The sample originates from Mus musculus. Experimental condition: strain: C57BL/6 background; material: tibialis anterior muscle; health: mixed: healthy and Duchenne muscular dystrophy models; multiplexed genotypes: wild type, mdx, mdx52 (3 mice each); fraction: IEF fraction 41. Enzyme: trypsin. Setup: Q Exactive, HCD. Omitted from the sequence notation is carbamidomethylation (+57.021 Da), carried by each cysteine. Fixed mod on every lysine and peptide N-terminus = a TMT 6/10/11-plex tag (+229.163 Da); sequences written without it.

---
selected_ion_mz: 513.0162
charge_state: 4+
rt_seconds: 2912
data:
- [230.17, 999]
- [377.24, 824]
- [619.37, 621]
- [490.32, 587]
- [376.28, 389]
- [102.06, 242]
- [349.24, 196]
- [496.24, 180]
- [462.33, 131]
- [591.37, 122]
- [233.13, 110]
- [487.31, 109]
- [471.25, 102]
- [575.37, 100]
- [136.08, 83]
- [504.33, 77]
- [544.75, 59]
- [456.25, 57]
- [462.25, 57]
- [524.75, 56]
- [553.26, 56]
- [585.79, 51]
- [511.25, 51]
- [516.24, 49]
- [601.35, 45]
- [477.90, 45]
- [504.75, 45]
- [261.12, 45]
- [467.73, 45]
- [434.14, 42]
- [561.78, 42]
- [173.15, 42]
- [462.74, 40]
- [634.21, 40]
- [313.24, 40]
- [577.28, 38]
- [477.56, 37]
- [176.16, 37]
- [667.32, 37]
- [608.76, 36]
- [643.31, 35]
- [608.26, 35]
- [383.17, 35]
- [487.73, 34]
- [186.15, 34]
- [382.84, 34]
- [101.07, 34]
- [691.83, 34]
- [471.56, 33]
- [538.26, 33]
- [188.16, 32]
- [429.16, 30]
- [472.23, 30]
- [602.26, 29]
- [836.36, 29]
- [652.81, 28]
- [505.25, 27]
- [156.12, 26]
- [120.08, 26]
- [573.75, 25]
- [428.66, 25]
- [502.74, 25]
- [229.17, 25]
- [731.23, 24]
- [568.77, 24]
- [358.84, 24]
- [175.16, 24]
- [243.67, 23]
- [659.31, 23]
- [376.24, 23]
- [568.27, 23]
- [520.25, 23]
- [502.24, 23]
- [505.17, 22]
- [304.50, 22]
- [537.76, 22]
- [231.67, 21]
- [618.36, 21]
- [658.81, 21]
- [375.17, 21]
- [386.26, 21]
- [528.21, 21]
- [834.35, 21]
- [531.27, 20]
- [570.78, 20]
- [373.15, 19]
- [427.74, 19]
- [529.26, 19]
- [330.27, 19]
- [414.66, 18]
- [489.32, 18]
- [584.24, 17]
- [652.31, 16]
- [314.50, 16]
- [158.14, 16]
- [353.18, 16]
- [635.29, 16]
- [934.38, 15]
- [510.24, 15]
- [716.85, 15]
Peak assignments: none made
Peptide call: unassigned